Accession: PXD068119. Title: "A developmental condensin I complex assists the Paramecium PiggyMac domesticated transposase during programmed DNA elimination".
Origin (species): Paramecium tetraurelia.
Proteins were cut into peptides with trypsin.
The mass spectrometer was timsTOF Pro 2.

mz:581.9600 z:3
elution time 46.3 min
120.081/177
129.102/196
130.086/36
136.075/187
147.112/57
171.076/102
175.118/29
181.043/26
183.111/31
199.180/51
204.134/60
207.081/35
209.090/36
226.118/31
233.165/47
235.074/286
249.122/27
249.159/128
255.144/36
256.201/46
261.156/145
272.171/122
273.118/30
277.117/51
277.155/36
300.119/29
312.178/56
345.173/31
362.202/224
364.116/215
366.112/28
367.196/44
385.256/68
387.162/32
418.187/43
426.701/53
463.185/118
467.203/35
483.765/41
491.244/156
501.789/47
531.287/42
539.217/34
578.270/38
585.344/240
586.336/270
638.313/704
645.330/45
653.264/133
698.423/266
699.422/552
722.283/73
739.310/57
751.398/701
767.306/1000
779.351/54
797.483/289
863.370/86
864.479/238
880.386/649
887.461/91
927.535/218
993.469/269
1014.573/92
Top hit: (+57.02)-SQEHNNLLIFETNK
Match probability: 65%
Other contenders: anything else (confidence 35%)
Neutral mass: 1742.858 Da
Peak labels:
- y1 +K, 147.112
- y2 +N, 261.156
- y3 +T, 362.202
- y4 +E, 491.244
- y5 +F, 638.313
- y6 +I, 751.398
- y7 +L, 864.479
- b2 +(+57.02)-SQ, 273.118
- b4 +EH, 539.217
- b5 +N, 653.264
- b6 +N, 767.306
- b7 +L, 880.386
- b8 +L, 993.469
- y1-H2O, 129.102
- y1-NH3, 130.086
- y3-NH3, 345.173
- y6-H2O++, 367.196
- b7-NH3, 863.370
- a6, 739.310
- int. FE-CO, 249.122
- int. FE, 277.117
- imm(F), 120.081